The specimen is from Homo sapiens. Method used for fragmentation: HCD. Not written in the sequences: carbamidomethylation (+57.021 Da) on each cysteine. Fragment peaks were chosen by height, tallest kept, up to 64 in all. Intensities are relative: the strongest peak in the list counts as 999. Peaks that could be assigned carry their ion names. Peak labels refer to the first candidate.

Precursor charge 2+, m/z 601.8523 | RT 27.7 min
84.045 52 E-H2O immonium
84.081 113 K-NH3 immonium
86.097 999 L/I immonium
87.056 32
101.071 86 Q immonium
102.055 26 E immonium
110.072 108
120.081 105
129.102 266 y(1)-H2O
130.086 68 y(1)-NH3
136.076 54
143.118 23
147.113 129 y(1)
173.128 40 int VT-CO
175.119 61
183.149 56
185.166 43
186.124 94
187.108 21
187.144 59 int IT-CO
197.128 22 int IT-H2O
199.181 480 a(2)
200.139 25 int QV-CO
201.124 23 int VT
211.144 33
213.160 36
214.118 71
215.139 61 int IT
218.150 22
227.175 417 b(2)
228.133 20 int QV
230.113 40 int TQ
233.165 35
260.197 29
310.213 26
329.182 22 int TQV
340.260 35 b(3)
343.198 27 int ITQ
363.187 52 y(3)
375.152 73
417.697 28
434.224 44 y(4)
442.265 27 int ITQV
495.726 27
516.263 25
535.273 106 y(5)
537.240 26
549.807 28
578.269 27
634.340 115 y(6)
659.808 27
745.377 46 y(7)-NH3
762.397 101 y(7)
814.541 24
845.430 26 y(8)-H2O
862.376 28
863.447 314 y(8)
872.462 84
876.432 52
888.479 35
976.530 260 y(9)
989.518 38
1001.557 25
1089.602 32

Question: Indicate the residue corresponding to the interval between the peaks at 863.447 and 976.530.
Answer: Peak-to-peak difference 113.083; matches leucine or isoleucine (L/I), residue mass 113.084.

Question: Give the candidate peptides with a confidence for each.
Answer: LLITQVTASEK (99%)